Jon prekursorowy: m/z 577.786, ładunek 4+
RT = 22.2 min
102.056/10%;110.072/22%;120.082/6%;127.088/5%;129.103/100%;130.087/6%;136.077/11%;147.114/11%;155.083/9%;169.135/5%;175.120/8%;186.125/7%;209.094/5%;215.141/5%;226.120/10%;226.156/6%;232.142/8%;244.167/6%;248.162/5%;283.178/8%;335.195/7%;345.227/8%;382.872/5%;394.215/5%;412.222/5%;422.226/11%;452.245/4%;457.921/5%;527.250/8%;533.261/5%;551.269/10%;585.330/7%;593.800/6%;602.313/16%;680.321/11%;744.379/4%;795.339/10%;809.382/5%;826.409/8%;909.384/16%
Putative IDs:
#1 KLEVDSHSLHGPVNDEESSTK | 0.99
Cleavages seen: 11 of 20
Protein: RE1-silencing transcription factor (REST, Q13127)
Order taken from the database: K1-D5, S6-H10, P12-V13
Labelled peaks:
| m/z | ion |
|---|---|
| 102.06 | imm. E |
| 110.07 | imm. H |
| 129.10 | y1-H2O |
| 130.09 | y1-NH3 |
| 147.11 | y1 |
| 248.16 | y2 |
| 335.20 | y3 |
| 382.87 | b10+++ |
| 422.23 | y4 |
| 533.26 | y5-H2O |
| 551.27 | y5 |
| 585.33 | b5 |
| 593.80 | b11-NH3++ |
| 602.31 | b11++ |
| 680.32 | y6 |
| 795.34 | y7 |
| 909.38 | y8 |

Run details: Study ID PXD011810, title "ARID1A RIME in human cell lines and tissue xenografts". Species of origin: Homo sapiens. The study identifies chromatin-bound proteins interacting with ARID1A, BRG1 and estrogen receptor alpha in MCF7 breast cancer cells, and with estrogen receptor alpha in ER-positive patient-derived xenografts, using RIME (rapid immunoprecipitation mass spectrometry of endogenous proteins). IgG pull-downs serve as controls, and xenograft samples were quantified by TMT-multiplexed qPLEX-RIME. Conditions of this sample: treatment: BRG1 immunoprecipitation; extract: chromatin-bound proteins (RIME); method: Q Exactive HF, data-dependent MS2, label-free. Digested with trypsin. Peptide fragmentation: HCD.